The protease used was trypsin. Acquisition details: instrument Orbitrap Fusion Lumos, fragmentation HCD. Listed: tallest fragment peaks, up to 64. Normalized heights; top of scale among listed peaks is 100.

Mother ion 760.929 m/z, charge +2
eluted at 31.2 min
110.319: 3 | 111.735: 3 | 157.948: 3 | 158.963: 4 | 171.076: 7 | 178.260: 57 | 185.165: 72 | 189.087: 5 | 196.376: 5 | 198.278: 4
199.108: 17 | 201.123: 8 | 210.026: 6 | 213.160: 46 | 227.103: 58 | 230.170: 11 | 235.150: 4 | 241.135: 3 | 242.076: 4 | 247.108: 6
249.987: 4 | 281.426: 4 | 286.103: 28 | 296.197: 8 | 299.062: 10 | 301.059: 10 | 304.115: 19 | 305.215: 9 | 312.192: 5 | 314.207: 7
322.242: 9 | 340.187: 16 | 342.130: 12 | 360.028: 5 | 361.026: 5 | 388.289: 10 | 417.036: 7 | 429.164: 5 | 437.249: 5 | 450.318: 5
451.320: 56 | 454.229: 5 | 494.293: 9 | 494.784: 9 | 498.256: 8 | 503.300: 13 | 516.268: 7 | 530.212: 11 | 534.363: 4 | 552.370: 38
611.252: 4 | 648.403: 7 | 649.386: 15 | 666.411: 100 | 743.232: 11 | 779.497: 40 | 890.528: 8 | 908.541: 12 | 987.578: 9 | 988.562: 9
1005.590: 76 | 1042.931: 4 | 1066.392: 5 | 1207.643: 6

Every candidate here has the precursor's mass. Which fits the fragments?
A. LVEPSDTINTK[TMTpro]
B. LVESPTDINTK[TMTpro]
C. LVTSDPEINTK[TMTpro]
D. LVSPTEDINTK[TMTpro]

The peptide is LVTSDPEINTK[TMTpro] (C). Tally of matched b and y ions: 5 for A, 5 for B, 11 for C and 5 for D.

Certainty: very high
Peak annotations: 451.320 -> y1 | 552.370 -> y2 | 666.411 -> y3 | 779.497 -> y4 | 908.541 -> y5 | 1005.590 -> y6 | 503.300 -> y6 2+ | 1207.643 -> y8 | 213.160 -> b2 | 314.207 -> b3 | 516.268 -> b5 | 534.363 -> y2-H2O | 648.403 -> y3-H2O | 649.386 -> y3-NH3 | 890.528 -> y5-H2O | 987.578 -> y6-H2O | 988.562 -> y6-NH3 | 494.293 -> y6-H2O 2+ | 494.784 -> y6-NH3 2+ | 296.197 -> b3-H2O | 498.256 -> b5-H2O | 185.165 -> a2 | 171.076 -> int. TS-H2O | 189.087 -> int. TS | 199.108 -> int. PE-CO | 201.123 -> int. VT | 227.103 -> int. PE | 286.103 -> int. TSD-H2O | 304.115 -> int. TSD | 340.187 -> int. PEI | 342.130 -> int. DPE | 429.164 -> int. SDPE | 454.229 -> int. PEIN | 305.215 -> intact tag